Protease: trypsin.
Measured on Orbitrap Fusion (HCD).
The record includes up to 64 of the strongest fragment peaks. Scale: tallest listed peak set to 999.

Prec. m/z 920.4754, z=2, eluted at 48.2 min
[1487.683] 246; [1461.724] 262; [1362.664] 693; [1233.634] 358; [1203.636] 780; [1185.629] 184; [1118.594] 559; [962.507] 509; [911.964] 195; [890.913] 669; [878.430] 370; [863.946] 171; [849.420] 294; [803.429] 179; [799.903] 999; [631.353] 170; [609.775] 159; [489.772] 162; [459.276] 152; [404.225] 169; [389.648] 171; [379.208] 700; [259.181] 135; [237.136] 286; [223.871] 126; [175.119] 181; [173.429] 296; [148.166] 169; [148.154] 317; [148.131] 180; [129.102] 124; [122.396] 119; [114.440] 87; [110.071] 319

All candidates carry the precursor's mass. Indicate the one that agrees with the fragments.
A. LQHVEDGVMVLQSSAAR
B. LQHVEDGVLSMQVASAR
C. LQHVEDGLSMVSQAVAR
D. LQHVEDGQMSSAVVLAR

Option B. Matched b and y ions per candidate: 11 for A, 13 for B, 9 for C and 8 for D.

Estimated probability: 99%
Ions assigned: 175.119 = y1 | 404.225 = y4 | 631.353 = y6 | 849.420 = y8 | 962.507 = y9 | 1118.594 = y11 | 1233.634 = y12 | 1362.664 = y13 | 1461.724 = y14 | 799.903 = y15 2+ | 863.946 = y16 2+ | 379.208 = b3 | 878.430 = b8 | 911.964 = precursor-NH3 2+ | 237.136 = int(HV) | 110.071 = imm. H